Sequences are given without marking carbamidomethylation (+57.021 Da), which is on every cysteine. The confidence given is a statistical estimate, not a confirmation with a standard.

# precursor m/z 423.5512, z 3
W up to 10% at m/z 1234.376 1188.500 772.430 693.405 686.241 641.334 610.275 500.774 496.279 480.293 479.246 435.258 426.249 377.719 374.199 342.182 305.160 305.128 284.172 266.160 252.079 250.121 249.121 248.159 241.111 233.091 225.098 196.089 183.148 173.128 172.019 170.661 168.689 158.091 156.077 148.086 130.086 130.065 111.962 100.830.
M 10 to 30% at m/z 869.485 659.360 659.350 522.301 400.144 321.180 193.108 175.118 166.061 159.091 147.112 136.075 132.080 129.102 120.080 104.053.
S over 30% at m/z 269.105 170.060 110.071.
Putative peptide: MHMPLHSIFR, 99%
Theoretical neutral mass: 1267.6318 Da; Mass error: -0.0 ppm; Share of listed intensity explained: 53%; Backbone bonds with an ion: 5 of 9; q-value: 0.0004; Protein match: sterol 14alpha-demethylase (DASC09_039940, A0AAV5QPJ8); Observed mass: 1267.632 Da; Residues the ladder does not order: M1-H2, P4-L5, S7-F9
Fragment annotation: 104.053 [imm M], 110.071 [imm H], 120.080 [imm F], 158.091 [y1-17], 175.118 [y1], 225.098 [int. HS], 241.111 [a2], 269.105 [b2], 305.160 [y2-17], 321.180 [y5-18^2+], 342.182 [int. MPL], 377.719 [y6-18^2+], 400.144 [b3], 426.249 [y7-18^2+], 435.258 [y7^2+], 500.774 [y8^2+], 522.301 [y4], 610.275 [b5], 659.360 [y5], 869.485 [y7]

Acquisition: Sample: Saccharomycopsis capsularis. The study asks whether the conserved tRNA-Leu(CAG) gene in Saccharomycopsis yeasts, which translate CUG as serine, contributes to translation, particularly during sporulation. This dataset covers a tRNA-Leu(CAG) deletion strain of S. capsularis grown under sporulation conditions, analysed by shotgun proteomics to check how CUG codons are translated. Experimental condition: strain: NRRL Y-17639; genotype: tRNA-Leu(CAG) deletion; material: cells; treatment: sporulation condition; medium: YM agar; time: 24 days at 25 °C. Proteolysis was carried out with trypsin. Spectra from Q Exactive. Fragments with a clear isotope pattern were recalculated as singly charged ions.